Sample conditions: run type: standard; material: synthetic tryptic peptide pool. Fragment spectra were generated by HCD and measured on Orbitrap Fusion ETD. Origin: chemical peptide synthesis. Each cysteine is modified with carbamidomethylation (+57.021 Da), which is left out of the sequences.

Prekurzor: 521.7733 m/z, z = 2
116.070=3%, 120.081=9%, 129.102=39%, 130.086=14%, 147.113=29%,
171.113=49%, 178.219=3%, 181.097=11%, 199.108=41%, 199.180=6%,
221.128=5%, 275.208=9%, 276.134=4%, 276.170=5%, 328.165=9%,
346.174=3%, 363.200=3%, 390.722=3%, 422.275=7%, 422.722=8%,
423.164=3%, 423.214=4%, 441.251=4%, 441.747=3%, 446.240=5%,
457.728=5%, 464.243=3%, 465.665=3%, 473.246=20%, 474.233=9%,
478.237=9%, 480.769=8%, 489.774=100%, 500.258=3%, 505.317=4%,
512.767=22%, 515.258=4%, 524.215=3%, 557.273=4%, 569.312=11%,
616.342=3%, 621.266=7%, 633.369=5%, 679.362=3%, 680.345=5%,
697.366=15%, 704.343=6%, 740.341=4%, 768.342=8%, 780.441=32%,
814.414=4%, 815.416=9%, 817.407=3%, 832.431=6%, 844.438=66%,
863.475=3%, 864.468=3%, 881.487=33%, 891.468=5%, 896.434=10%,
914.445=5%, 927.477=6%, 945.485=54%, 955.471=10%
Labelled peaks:
y1 147.113
y2 275.208
y3 422.275
y4 569.312
y5 697.366
y6 844.438
y6(2+) 422.722
y7 945.485
y7(2+) 473.246
b2 199.108
b3 346.174
b4 474.233
b5 621.266
b6 768.342
b7 896.434
y1-18 129.102
y1-17 130.086
y4-64 505.317
y5-64 633.369
y5-17 680.345
y6-64 780.441
y6-64(2+) 390.722
y7-64 881.487
y7-18 927.477
y7-64(2+) 441.251
y7-18(2+) 464.243
b2-18 181.097
b3-18 328.165
b5-64 557.273
b6-64 704.343
b7-64 832.431
a2 171.113
a4 446.240
a6 740.341
parent-64(2+) 489.774
parent-18(2+) 512.767
internal FQ 276.134
internal FK 276.170
internal FQM(+15.99) 423.164
internal TFQM(+15.99) 524.215
F immonium 120.081
y7-64(2+) M+1 441.747
Top hit: PTFQM(+15.99)FKK
Confidence: 0.99
PTMs: oxidation on M5
Formula: C49H75N11O12S
Intensity explained: 87%
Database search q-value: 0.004
Observed mass: 1041.532 Da